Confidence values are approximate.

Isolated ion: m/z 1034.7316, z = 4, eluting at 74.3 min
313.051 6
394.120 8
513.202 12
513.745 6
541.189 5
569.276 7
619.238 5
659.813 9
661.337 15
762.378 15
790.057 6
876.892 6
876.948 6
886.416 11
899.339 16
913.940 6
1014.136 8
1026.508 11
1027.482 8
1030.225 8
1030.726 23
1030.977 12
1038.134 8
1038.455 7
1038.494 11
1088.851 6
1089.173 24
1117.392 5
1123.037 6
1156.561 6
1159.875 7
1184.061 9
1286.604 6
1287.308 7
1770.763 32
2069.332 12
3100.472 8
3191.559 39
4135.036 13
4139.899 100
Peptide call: YDDFQTEYGSGSHGILPDPSKAPNEIYQYTTSSWGPK [high, 90%]
Modified residues: none; Formula: C186H263N45O63; Monoisotopic mass: 4134.8759 Da; Error: +5.2 ppm; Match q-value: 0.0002; From protein: TonB-linked outer membrane protein, SusC/RagA family (SAMN05444388_10231, A0A1M5IDF3); Protein positions: 267-303; Protein's organism: Flavobacterium johnsoniae; Neutral mass: 4134.897 Da; Order not fixed by the main ion series: Y1-D2, T6-E7, Y8-L16, P17-Q28, Y29-T30, S32-K37
Ion assignments: 661.337 y6, 762.378 y7 +T, 1026.508 y9 +YT, 513.745 y9 2+, 1156.561 y32 3+, 1286.604 y35 3+ +DFQ, 394.120 b3 +YDD, 541.189 b4 +F, 899.339 b7 +QTE, 1770.763 b16, 876.892 b16-H2O 2+, 513.202 a4, 1030.225 parent-H2O 4+

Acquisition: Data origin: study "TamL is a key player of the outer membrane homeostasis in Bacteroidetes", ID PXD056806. Sample: Flavobacterium johnsoniae. Sample conditions: medium: CYE medium. The digestion used trypsin. Spectra were acquired on timsTOF Pro.